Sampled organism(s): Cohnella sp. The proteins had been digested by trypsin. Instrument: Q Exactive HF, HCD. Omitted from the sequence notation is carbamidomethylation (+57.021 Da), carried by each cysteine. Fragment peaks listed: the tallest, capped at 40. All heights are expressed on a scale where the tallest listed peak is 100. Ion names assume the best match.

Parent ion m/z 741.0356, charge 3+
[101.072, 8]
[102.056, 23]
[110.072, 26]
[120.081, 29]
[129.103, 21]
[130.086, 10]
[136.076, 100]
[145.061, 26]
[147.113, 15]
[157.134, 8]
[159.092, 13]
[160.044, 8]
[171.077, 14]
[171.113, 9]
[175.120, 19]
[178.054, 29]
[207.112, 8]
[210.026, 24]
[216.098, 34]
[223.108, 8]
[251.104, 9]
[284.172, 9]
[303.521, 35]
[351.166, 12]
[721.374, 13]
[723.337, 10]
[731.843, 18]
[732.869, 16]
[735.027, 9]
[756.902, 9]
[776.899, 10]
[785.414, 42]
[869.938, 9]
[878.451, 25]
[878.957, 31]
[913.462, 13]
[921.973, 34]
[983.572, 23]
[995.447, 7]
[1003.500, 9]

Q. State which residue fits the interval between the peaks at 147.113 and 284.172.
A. The residue matching the gap of 137.059 is histidine (H), residue mass 137.059.

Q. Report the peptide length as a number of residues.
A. 20 amino acid residues.

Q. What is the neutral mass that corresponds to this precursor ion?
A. Neutral mass = 3 × (m/z − 1.00728) = 2220.085 Da.

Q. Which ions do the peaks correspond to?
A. Imm-H at 110.07, y1-H2O+ at 129.10, y1-NH3+ at 130.09, Imm-Y at 136.08, b2+ at 145.06, y1+ at 147.11, Imm-W at 159.09, b3+ at 216.10, internal YS-CO at 223.11, internal YS at 251.10, y2+ at 284.17, precursor-H2O+++ at 735.03, y13++ at 756.90, y14-NH3++ at 776.90, y14++ at 785.41, y15-NH3++ at 869.94, y15++ at 878.45, y15++ isotope at 878.96, y16-NH3++ at 913.46, y16++ at 921.97, y8+ at 983.57, y17++ at 1003.50

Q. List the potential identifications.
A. SGAYSWGAYGTHPYVLLNHK
Confidence: 99%

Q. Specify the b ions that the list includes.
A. b2 and b3.

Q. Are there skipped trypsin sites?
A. Missed cleavages: none.

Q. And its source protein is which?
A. Oligopeptidase F (pepF, A0ABT6TJ53, Cohnella hashimotonis), residues 358 to 377.